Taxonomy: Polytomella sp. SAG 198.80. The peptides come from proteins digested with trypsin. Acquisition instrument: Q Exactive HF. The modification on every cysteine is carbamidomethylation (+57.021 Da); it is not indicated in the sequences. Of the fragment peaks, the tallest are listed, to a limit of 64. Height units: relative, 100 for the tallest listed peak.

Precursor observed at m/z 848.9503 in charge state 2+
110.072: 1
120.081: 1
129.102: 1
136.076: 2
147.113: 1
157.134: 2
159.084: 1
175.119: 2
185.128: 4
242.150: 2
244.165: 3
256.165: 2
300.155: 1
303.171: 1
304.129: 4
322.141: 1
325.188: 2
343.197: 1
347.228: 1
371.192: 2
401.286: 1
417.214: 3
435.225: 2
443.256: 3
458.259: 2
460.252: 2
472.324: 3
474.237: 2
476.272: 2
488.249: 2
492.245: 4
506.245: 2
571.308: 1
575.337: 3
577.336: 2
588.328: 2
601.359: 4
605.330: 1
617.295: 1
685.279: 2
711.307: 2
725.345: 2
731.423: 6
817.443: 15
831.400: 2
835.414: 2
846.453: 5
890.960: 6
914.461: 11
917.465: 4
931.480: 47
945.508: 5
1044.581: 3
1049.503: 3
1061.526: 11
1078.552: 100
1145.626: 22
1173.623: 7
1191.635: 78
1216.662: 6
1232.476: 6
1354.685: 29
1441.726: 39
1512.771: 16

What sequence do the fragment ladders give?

Neutral precursor mass: 1695.886 Da, from m/z 848.9503 at charge 2+.

The y ladder begins at 19.018 (water plus a proton) and is read from the C-terminus:
y1 175.119: +156.101 = R
y3 401.286: +226.167 = perhaps L/I + L/I
y4 472.324: +71.038 = A
y? 817.443: +345.119 = a gap (residues unknown)
y? 931.480: +114.037 = N
y? 1078.552: +147.072 = F
y? 1191.635: +113.083 = L/I
y? 1441.726: +250.091 = possibly S + Y (order not shown)
y? 1512.771: +71.045 = A
End of the y ladder to MH+: 184.12 = possibly A + L/I (order not shown)

The b ions, taken from the N-terminus, build up from a proton (1.007):
b2 185.128: +184.121 = possibly A + L/I (order not shown)
b3 256.165: +71.037 = A
b4 343.197: +87.032 = S

The complement of y 1191.635 lies 163.07 from b 343.197: Y

Sequence with mass gaps: {184.121}ASYLFN{345.119}A{226.167}R. Mass does not tell L from I, so L stands for either.

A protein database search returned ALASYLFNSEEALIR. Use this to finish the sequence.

184.121 Da is AL, whose residues add up to 184.121.
345.119 Da is SEE, whose residues add up to 345.117.
226.167 Da is LI, whose residues add up to 226.168.
Calculated mass 1695.883 Da; observed 1695.886 Da.

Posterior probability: 0.99
Peak annotations: 120.08 immonium F; 136.08 immonium Y; 157.13 a(2); 175.12 y(1); 185.13 b(2); 256.17 b(3); 304.13 int(ASY-H2O); 322.14 int(ASY); 325.19 b(4)-H2O; 343.20 b(4); 401.29 y(3); 435.23 int(LASY); 472.32 y(4); 488.25 b(5)-H2O; 817.44 y(7); 914.46 y(8)-NH3; 931.48 y(8); 1061.53 y(9)-NH3; 1078.55 y(9); 1173.62 y(10)-H2O; 1191.64 y(10); 1441.73 y(12); 1512.77 y(13)